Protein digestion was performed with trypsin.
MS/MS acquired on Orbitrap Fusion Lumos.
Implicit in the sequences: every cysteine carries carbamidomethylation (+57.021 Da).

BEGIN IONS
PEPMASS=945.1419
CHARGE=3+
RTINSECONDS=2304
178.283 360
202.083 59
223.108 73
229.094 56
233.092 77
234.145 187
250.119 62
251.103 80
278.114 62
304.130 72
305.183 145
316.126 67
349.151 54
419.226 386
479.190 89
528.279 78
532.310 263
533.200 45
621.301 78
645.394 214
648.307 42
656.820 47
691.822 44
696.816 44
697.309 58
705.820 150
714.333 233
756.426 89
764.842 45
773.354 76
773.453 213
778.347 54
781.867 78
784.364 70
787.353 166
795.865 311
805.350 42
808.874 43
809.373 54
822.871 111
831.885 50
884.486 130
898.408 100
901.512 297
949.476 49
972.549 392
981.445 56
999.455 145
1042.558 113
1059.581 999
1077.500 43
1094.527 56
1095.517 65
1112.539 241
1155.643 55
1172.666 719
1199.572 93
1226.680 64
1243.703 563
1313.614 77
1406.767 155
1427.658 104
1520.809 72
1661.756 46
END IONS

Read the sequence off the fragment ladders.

The precursor appears at m/z 945.1419 with charge 3+; its neutral mass is 2832.404 Da.

y fragments, read from the C-terminus, starting with one water and one proton (19.018):
y2 234.145: +215.127 = a gap, perhaps K + S
y3 305.183: +71.038 = A
y4 419.226: +114.043 = N
y5 532.310: +113.084 = L/I
y6 645.394: +113.084 = L/I
y7 773.453: +128.059 = Q
y8 901.512: +128.059 = Q
y9 972.549: +71.037 = A
y10 1059.581: +87.032 = S
y11 1172.666: +113.085 = L/I
y12 1243.703: +71.037 = A
y13 1406.767: +163.064 = Y
y14 1520.809: +114.042 = N
Final y -> MH+: 1312.60 = a gap of unknown composition

For the b series, read from the N-terminus and start from a proton (1.007):
b2 251.103: +250.096 = a gap, perhaps S + Y
b? 621.301: +370.198 = a gap of unknown composition
b? 784.364: +163.063 = Y
b? 898.408: +114.044 = N
b? 999.455: +101.047 = T
b? 1112.539: +113.084 = L/I
b? 1199.572: +87.033 = S
b? 1313.614: +114.042 = N
b? 1427.658: +114.044 = N
b? 1661.756: +234.098 = a gap, perhaps A + Y, or F + S, or H + P

Reading, N- to C-terminus: <250.096><370.198>YNTLSNNYALSAQQLLNA<215.127> (unresolved stretches are given as masses). I and L are not distinguished.

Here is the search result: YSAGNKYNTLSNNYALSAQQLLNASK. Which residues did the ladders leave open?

250.096 = YS (calculated 250.095)
370.198 = AGNK (calculated 370.196)
215.127 = SK (calculated 215.127)
Calculated mass 2832.404 Da; observed 2832.404 Da.

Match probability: 99%
Peak assignments: 234.145 (y2) | 305.183 (y3) | 419.226 (y4) | 532.310 (y5) | 645.394 (y6) | 773.453 (y7) | 901.512 (y8) | 972.549 (y9) | 1059.581 (y10) | 1172.666 (y11) | 1243.703 (y12) | 1406.767 (y13) | 1520.809 (y14) | 251.103 (b2) | 621.301 (b6) | 784.364 (b7) | 898.408 (b8) | 999.455 (b9) | 1112.539 (b10) | 1199.572 (b11) | 1313.614 (b12) | 1427.658 (b13) | 714.333 (b13++) | 795.865 (b14++) | 1661.756 (b15) | 756.426 (y7-NH3) | 884.486 (y8-NH3) | 1042.558 (y10-NH3) | 1155.643 (y11-NH3) | 1226.680 (y12-NH3) | 233.092 (b2-H2O) | 304.130 (b3-H2O) | 981.445 (b9-H2O) | 1094.527 (b10-H2O) | 1095.517 (b10-NH3) | 648.307 (b12-H2O++) | 705.820 (b13-NH3++) | 787.353 (b14-NH3++) | 822.871 (b15-NH3++) | 223.108 (a2) | 202.083 (internal-SN) | 229.094 (internal-NN) | 250.119 (internal-YN-CO) | 278.114 (internal-YN) | 316.126 (internal-SNN) | 349.151 (internal-NYA) | 479.190 (internal-SNNY)